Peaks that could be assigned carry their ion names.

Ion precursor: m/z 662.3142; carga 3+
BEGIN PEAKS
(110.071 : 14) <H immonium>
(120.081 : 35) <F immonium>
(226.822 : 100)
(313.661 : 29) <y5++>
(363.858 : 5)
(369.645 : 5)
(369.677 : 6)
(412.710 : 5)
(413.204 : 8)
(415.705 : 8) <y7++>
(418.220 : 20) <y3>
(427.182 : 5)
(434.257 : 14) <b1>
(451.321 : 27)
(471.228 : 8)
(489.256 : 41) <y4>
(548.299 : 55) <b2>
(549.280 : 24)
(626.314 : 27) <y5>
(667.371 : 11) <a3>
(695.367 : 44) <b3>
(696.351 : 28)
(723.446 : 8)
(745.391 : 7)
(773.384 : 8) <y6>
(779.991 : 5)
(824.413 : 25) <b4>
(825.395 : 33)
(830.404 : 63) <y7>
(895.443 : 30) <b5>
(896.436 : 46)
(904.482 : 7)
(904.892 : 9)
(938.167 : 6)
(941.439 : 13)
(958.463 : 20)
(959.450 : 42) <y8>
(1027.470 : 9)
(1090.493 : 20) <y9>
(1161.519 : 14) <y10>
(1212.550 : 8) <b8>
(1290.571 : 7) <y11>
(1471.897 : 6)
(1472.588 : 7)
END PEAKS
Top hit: (+304.21)-ENFEAMQ(+0.98)GFHAGWR
Estimated probability: 0.85
Mods: a TMTpro tag on the N-terminus and deamidation on Q7
Bonds covered: 11 of 13
Measured neutral mass: 1983.921 Da
Residues the ladder does not order: G12-R14

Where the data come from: Digestion enzyme: trypsin. Recorded on Orbitrap Fusion Lumos.